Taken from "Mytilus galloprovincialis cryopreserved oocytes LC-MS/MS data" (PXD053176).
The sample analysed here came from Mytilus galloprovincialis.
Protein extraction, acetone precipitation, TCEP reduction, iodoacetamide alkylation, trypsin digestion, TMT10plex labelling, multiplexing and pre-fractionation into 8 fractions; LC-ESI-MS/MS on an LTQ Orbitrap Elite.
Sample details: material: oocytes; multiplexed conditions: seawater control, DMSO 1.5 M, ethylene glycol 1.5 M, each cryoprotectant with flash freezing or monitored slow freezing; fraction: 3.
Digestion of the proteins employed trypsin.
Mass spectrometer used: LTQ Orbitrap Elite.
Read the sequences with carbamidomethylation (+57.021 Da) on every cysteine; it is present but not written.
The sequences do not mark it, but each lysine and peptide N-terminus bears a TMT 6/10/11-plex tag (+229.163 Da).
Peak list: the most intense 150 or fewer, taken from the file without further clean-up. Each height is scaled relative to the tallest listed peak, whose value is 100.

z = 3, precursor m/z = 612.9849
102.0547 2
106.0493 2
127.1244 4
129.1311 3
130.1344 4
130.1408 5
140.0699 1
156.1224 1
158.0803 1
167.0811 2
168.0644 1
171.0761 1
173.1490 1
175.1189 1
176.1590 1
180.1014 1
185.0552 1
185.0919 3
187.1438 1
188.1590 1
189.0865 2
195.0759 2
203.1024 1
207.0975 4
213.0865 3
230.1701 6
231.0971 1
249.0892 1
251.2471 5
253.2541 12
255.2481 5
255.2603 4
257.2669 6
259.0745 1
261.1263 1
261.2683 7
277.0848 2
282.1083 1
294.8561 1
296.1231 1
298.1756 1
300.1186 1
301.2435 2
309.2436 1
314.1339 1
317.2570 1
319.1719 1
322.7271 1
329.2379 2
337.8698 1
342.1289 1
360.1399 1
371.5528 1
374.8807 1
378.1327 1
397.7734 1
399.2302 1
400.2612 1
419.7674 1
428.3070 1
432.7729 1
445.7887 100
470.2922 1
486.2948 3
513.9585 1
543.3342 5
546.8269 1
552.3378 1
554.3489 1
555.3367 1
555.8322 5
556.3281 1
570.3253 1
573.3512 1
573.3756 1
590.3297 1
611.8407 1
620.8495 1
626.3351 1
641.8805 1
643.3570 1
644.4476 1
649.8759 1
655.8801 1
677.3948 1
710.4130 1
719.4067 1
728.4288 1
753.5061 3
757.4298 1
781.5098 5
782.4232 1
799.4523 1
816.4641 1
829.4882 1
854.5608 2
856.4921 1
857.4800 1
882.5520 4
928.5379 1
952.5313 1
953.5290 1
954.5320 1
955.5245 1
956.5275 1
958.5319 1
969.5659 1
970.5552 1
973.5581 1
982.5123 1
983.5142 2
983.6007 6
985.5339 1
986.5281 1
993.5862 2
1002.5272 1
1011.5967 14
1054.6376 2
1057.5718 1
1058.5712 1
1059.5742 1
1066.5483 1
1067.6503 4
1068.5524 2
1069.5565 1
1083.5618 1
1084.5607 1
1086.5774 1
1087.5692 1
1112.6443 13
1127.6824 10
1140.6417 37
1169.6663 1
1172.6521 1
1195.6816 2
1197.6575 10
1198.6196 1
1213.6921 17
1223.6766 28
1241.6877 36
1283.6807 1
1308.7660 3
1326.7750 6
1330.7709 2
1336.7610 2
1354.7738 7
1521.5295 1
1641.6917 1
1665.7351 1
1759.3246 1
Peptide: GKHTEETIM[Oxidation]ETS
Estimated confidence: 99%
Other candidates: none close
Elemental formula: C71[13C]8H131N17[15N]2O28S
Theoretical neutral mass: 1835.9341 Da
Share of listed intensity explained: 44%
Bonds covered: 9 of 11
Residues the ladder does not order: G1-K2, M9-E10
Peak assignments: immonium E (102.05) | y1 (106.05) | tag reporter (127.12) | tag reporter (129.13) | tag reporter (130.13) | tag reporter (130.14) | y2-H2O (189.09) | y2 (207.10) | cleaved tag (230.17) | b2²⁺ (322.73) | int(TEE-H2O) (342.13) | int(TEE) (360.14) | int(M[Oxidation]ET) (378.13) | b4-H2O²⁺ (432.77) | b2 (644.45) | a3 (753.51) | b3 (781.51) | a4 (854.56) | b4 (882.55) | a5 (983.60) | b5-H2O (993.59) | b5 (1011.60) | a6 (1112.64) | b6 (1140.64) | a7 (1213.69) | b7-H2O (1223.68) | b7 (1241.69) | a8 (1326.78) | b8-H2O (1336.76) | b8 (1354.77)